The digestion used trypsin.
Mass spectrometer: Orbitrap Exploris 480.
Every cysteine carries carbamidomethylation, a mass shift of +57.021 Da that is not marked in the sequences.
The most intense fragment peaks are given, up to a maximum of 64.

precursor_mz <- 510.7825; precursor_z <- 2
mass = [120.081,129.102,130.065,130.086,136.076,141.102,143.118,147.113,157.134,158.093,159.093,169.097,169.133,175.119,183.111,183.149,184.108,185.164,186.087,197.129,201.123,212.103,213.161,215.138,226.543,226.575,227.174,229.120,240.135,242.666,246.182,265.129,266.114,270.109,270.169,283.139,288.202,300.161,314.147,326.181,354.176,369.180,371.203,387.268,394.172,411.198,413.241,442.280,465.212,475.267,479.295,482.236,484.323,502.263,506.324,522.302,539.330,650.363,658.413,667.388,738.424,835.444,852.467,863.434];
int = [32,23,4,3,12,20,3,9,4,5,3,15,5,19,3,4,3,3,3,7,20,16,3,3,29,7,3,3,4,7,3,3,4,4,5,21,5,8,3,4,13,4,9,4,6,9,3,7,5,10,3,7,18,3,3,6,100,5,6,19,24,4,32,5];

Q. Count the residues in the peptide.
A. 10 residues long.

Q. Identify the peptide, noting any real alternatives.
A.
#1 APNAQPPVAR	very high

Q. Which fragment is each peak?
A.
141.10 a2
158.09 y1-NH3
169.10 b2
169.13 internal PV-CO
175.12 y1
184.11 internal PN-CO
186.09 internal NA
197.13 internal PV
212.10 internal PN
265.13 b3-H2O
266.11 b3-NH3
270.17 y5++
283.14 b3
314.15 internal NAQ
326.18 a4
354.18 b4
411.20 internal PNAQ
442.28 y4
465.21 b5-NH3
475.27 y9++
482.24 b5
522.30 y5-NH3
539.33 y5
650.36 y6-NH3
667.39 y6
738.42 y7
835.44 y8-NH3
852.47 y8

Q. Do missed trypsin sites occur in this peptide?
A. None.

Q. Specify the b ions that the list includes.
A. b2, b3, b4 and b5.

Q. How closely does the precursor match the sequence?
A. The error is -0.8 ppm, given a calculated m/z of 510.7829.